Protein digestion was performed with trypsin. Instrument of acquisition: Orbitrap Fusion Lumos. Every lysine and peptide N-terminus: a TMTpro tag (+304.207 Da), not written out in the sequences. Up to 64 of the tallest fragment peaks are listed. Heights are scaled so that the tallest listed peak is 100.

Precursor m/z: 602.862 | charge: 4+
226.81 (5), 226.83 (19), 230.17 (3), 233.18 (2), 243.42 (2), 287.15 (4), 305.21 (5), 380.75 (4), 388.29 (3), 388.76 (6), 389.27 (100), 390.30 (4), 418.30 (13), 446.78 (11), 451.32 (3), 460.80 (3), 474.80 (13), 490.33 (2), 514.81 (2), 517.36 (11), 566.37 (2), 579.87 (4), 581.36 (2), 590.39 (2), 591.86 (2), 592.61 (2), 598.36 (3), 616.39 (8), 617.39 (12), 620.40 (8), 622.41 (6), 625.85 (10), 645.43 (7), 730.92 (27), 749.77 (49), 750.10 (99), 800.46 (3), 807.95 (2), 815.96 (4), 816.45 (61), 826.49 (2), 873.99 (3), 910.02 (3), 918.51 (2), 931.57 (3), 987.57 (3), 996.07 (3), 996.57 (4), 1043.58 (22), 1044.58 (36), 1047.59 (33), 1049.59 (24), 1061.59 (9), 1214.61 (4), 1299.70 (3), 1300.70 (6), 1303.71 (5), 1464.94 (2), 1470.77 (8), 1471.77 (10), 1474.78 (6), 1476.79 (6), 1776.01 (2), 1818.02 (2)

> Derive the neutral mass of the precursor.
By the relation M = (m/z − 1.00728) × 4, M is 2407.419 Da.

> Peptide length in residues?
It has 15 residues.

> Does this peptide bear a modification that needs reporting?
None.

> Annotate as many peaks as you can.
305.21  tag ion
380.75  y4-NH3²⁺
389.27  y4²⁺
390.30  a1
418.30  b1
446.78  y5²⁺
474.80  b5²⁺
514.81  b6-NH3²⁺
517.36  b2
579.87  b7²⁺
590.39  y2-NH3
598.36  prec-H2O⁴⁺
625.85  y8²⁺
645.43  b3
730.92  y10²⁺
800.46  y11-NH3²⁺
807.95  b11-NH3²⁺
816.45  b11²⁺
873.99  y12-NH3²⁺
931.57  b5-NH3
996.07  y14²⁺
996.57  y14²⁺ iso1

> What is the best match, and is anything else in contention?
IVQFRPLTQEDLGKR
Match confidence: high

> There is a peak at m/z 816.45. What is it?
m/z 816.45 corresponds to b11²⁺, i.e. the first 11 residues (IVQFRPLTQED), charge 2+.